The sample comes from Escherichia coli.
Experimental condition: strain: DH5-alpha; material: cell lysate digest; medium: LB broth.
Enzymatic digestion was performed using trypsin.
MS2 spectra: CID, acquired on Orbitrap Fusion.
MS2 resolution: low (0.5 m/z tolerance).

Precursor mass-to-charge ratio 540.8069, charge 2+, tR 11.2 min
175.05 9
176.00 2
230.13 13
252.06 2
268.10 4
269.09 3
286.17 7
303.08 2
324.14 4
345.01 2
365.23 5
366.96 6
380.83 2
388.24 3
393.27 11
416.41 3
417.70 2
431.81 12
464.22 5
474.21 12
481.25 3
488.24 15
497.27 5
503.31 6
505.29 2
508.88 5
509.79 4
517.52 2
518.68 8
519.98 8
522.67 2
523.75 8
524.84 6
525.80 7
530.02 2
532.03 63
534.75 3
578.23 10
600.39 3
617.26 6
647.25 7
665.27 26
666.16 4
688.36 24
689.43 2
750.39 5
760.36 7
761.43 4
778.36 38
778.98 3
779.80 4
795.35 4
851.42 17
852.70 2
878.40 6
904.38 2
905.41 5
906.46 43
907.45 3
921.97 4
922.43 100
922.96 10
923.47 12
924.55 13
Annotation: 175.05 -> y1, 303.08 -> y2, 503.31 -> y4, 617.26 -> y5, 688.36 -> y6, 393.27 -> b1, 464.22 -> b2, 578.23 -> b3, 665.27 -> b4, 778.36 -> b5, 906.46 -> b6, 286.17 -> y2-NH3, 647.25 -> b4-H2O, 760.36 -> b5-H2O, 365.23 -> a1, 750.39 -> a5, 878.40 -> a6, 532.03 -> prec-H2O++, 666.16 -> b4 M+1, 689.43 -> y6 M+1, 907.45 -> b6 M+1
Putative peptide: [TMT6plex]-YANSLQR, probability 99%
Molecular formula: C44[13C]4H78N13[15N]O14
Theoretical neutral mass: 1079.5926 Da
Share of listed intensity explained: 47%
Protein match: Glucose-1-phosphatase (agp, P19926)
Protein positions: 110-116
Protein's organism: Escherichia coli
Cleavage: one end was not made by the enzyme
Order not fixed by the main ion series: none